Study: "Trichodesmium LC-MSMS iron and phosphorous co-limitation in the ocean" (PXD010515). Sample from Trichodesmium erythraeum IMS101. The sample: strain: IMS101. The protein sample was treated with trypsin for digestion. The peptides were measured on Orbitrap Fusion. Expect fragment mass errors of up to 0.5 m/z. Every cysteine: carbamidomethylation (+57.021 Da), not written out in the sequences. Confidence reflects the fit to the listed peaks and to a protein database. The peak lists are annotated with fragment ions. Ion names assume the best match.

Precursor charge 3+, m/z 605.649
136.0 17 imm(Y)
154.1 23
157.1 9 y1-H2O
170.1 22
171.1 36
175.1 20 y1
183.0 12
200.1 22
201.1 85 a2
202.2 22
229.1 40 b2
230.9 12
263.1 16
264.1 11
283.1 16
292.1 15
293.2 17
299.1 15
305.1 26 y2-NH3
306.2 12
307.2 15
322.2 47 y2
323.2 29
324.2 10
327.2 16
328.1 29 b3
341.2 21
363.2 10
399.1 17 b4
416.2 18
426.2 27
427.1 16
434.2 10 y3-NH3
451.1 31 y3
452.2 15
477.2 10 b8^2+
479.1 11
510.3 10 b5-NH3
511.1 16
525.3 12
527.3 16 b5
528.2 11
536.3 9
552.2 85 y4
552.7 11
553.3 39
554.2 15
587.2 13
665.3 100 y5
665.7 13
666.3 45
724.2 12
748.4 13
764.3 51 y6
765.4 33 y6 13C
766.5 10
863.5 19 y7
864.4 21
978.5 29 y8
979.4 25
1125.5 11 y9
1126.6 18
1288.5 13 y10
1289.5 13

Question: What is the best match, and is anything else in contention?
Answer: DIVAQYFDVVLTEFR - secure, 99%

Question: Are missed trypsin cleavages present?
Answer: No.

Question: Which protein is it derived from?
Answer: Phycobiliprotein ApcE (Tery_2210, Q112Y5), residues 229 to 243 (other genes whose proteins hold it: 1).

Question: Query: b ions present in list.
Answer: b2, b3, b4, b5 and b8.

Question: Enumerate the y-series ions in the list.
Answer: y1, y2, y3, y4, y5, y6, y7, y8, y9 and y10.